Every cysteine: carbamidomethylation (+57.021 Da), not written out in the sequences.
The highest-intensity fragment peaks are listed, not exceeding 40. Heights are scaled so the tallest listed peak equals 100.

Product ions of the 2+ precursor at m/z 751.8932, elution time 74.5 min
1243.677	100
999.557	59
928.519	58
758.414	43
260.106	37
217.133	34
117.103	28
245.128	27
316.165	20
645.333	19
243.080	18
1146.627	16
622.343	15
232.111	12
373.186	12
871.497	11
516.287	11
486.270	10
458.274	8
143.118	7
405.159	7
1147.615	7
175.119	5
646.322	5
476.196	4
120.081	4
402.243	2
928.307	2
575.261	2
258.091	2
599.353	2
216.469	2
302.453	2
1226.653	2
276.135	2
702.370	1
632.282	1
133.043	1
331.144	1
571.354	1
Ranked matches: {"VCPFAGILENGAVR": 0.99}
PTMs: only the fixed ones
Molecular formula: C66H107N19O19S
Precursor error: +0.5 ppm
Cleavages seen: 10 of 13
Protein: Beta-2-glycoprotein 1 (APOH, P02749)
Position in protein: 83-96
Measured neutral mass: 1501.772 Da
Peak assignments: y12 = 1243.677, y10 = 999.557, y9 = 928.519, y7 = 758.414, b2 = 260.106, int PF-28 = 217.133, int PF = 245.128, int PFA = 316.165, y6 = 645.333, y11 = 1146.627, y12(2+) = 622.343, a2 = 232.111, int PFAG = 373.186, y8 = 871.497, y5 = 516.287, int PFAGI = 486.270, int CPF = 405.159, y1 = 175.119, int CPFA = 476.196, imm(F) = 120.081, y4 = 402.243, b5 = 575.261, int CP = 258.091, int PFAGIL = 599.353, y12-17 = 1226.653, int FAG = 276.135, b6 = 632.282, imm(C(cam)) = 133.043

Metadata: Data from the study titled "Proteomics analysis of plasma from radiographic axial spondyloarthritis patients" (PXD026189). The sample originates from Homo sapiens. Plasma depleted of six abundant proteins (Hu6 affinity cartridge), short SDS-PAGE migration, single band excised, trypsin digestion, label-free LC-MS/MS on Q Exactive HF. Experimental condition: material: depleted plasma; treatment: adalimumab; clinical group: axial spondyloarthritis, non-responder. Digestion protease: trypsin. Which instrument? Q Exactive HF.